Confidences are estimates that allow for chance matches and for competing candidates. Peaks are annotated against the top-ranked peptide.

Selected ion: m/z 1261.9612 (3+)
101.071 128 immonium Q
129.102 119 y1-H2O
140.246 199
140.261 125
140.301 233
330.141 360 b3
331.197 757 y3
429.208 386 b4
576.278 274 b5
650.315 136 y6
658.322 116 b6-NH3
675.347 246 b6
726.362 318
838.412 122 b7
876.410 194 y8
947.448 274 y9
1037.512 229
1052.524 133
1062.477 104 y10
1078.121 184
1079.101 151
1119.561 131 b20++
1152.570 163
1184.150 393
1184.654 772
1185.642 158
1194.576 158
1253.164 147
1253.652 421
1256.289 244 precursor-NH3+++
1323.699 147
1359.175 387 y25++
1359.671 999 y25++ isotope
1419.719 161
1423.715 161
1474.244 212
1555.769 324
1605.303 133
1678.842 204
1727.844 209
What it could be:
1. SNQVFVYTKPGMDITPTVMKELNKDAPEGFDPSK	fairly high, 90%
Calculated mass: 3782.8535 Da
Precursor mass error: +2.2 ppm
Matched intensity: 48%
Backbone bonds with an ion: 12 of 33
Order not fixed by the main ion series: S1-Q3, T8-K9, P10-K20, E21-K24, P27-E28, G29-D31, P32-K34

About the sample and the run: The sample under study is from Akkermansia muciniphila ATCC BAA-835. Recorded for this sample: strain: MucT (ATCC BAA-835); material: cells; medium: basal medium; treatment: vehicle control; time: 21 h. Digestion enzyme: trypsin. Acquisition details: instrument Orbitrap Exploris 480, fragmentation HCD.